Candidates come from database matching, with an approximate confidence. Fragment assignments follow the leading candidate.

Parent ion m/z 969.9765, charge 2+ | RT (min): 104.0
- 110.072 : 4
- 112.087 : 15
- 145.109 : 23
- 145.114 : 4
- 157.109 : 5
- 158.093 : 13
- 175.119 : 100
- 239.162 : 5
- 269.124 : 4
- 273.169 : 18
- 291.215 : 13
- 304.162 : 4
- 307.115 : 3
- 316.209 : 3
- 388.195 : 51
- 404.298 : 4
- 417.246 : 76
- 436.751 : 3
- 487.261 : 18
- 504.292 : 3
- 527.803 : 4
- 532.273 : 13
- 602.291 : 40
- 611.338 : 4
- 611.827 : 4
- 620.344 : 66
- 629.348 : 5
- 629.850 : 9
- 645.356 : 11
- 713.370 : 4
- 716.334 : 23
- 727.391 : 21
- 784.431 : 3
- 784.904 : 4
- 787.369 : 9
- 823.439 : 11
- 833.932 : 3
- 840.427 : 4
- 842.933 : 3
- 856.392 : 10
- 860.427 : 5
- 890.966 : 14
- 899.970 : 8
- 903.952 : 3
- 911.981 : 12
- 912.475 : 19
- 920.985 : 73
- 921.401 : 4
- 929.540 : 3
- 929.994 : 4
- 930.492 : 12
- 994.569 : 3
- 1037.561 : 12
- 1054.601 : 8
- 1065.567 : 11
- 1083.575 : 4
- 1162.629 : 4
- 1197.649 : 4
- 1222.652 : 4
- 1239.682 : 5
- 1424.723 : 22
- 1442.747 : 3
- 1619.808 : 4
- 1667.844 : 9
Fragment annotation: 112.087: R-NH3 immonium, 145.109: cleaved tag, 157.109: y1-H2O, 158.093: y1-NH3, 175.119: y1, 273.169: b1, 304.162: y2, 388.195: b2, 417.246: y3, 436.751: y7++, 487.261: b3, 527.803: y9-H3PO4++, 532.273: y4, 602.291: b4, 620.344: y11-H3PO4++, 645.356: y5, 716.334: b5, 727.391: y13-H3PO4++, 784.431: y6-NH3, 784.904: y14-H3PO4++, 787.369: b6, 833.932: b14-H3PO4++, 856.392: b7-H3PO4, 920.985: precursor-H3PO4++, 1054.601: y9-H3PO4, 1239.682: y11-H3PO4, 1424.723: b12-H3PO4
Proposed peptides:
1. (itraq4)-QDVDNAS(ph)LARLDLER: very strong
PTMs: an iTRAQ 4-plex tag on the N-terminus and phosphorylation on S7
Calculated monoisotopic mass: 1937.9330 Da
Error: +2.8 ppm
Backbone bonds with an ion: 12 of 14
Protein: Vimentin (Vim, P20152)
Position in protein: 208-222
Organism: Mus musculus
Residues the ladder does not order: S7-L8, A9-R10

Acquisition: The sample was prepared from Mus musculus. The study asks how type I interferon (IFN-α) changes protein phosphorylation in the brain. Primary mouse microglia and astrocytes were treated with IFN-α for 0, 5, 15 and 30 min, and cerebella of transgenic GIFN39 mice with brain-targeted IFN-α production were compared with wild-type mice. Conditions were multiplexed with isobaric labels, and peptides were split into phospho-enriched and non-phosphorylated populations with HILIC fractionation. Recorded for this sample: material: primary astrocytes; extract: singly phosphorylated peptides; fraction: 2. Proteins were digested with trypsin. Source instrument: Q Exactive.